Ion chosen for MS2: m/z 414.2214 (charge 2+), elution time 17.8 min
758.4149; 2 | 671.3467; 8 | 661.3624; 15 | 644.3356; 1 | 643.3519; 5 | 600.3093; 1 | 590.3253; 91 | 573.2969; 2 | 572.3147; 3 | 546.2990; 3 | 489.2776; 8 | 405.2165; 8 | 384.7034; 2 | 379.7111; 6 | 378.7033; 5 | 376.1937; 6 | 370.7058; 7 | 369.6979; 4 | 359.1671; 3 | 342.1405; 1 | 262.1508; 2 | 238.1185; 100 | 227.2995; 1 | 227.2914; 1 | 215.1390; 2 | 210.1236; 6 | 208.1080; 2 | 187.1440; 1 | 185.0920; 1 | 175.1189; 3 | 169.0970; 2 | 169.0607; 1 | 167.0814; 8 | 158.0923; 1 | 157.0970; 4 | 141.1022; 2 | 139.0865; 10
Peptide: SPAPAQTR
Certainty: 60%
Runners-up: anything else - 40%
Precursor neutral mass: 826.428 Da
Labelled peaks: 238.12 b3-H2O, 167.08 b2-H2O, 405.22 p-H2O^2+, 370.71 y7^2+, 643.35 y6, 157.10 a2, 175.12 y1, 572.31 y5, 141.10 internal-PA-CO, 169.10 internal-PA, 185.09 b2, 158.09 y1-NH3

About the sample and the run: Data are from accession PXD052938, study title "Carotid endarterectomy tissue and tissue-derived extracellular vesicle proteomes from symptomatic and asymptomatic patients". The sample originates from Homo sapiens. The digest was prepared with trypsin. The instrument was Orbitrap Exploris 480, and the fragmentation method was HCD.